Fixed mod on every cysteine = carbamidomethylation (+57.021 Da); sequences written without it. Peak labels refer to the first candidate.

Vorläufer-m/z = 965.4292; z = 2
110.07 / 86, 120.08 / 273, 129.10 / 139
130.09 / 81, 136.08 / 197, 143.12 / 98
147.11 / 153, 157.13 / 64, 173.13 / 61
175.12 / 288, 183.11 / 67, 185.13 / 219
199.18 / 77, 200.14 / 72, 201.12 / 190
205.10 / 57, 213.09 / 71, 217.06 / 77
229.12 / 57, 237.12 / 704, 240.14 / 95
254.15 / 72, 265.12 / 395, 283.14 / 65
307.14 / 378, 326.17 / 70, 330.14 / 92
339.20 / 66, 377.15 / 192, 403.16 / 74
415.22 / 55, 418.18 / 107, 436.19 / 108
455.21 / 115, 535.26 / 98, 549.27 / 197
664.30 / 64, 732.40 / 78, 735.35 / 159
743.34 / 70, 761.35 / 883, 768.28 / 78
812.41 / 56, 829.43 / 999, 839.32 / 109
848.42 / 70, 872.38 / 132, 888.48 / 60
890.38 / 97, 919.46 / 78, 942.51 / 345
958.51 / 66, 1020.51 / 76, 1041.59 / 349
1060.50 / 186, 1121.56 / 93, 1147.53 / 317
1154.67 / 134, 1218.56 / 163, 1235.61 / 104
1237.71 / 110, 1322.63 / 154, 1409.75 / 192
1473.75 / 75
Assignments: 147.11 [y1 +K]; 307.14 [y2 +C]; 436.19 [y3 +E]; 549.27 [y4 +L]; 664.30 [y5 +D]; 761.35 [y6 +P]; 890.38 [y7 +E]; 1060.50 [y9 +GL]; 1147.53 [y10 +S]; 1218.56 [y11 +A]; 265.12 [b2 +TY]; 129.10 [y1-H2O]; 130.09 [y1-NH3]; 418.18 [y3-H2O]; 743.34 [y6-H2O]; 872.38 [y7-H2O]; 237.12 [a2]; 201.12 [DL-CO internal]; 205.10 [FG internal]; 213.09 [PD internal]; 229.12 [DL internal]; 326.17 [PDL internal]; 377.15 [FGGD internal]; 403.16 [LEC internal]; 455.21 [LEPD internal]; 120.08 [imm(F)]; 136.08 [imm(Y)]
Call: TYFGGDAASGLEPDLECK 0.99
Modified residues: only the fixed ones | Molecular formula: C83H124N20O31S | Matched intensity: 52% | Cleavages seen: 11 of 17 | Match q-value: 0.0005 | Precursor neutral mass: 1928.844 Da | Specificity: one end was not made by the enzyme

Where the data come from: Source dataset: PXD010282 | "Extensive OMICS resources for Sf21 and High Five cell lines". The study covers Spodoptera frugiperda and Trichoplusia ni. Conditions of this sample: strain: Sf21; material: cells; extract: tryptic peptides, high pH reversed-phase prefractionated; method: MaxQuant Andromeda peak list, HCD FTMS. The protease used was trypsin. Fragments with a clear isotope pattern were recalculated as singly charged ions.